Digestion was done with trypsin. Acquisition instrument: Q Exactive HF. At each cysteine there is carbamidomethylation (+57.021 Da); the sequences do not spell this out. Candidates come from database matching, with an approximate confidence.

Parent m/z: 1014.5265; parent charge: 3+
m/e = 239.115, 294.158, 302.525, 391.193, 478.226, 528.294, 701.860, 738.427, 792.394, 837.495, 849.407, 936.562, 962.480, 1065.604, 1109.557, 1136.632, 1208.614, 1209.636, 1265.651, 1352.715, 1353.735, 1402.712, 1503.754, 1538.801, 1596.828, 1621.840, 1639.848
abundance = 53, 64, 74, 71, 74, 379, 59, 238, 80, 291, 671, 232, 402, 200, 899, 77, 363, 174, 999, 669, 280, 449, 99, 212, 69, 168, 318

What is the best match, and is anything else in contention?
RASNVPLVVEATDWTHGVFLGSNISSER
Estimated probability: 90%

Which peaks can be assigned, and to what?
{"y3+": 391.193, "y4+": 478.226, "y7+": 792.394, "y8+": 849.407, "y9+": 962.480, "y10+": 1109.557, "y11+": 1208.614, "y12+": 1265.651, "y13+": 1402.712, "y13++": 701.860, "y14+": 1503.754, "b5+": 528.294, "b7+": 738.427, "b8+": 837.495, "b9+": 936.562, "b10+": 1065.604, "b11+": 1136.632, "b13+": 1352.715, "b14+": 1538.801, "b15+": 1639.848, "b15-H2O+": 1621.840, "int TH": 239.115, "int HGV": 294.158}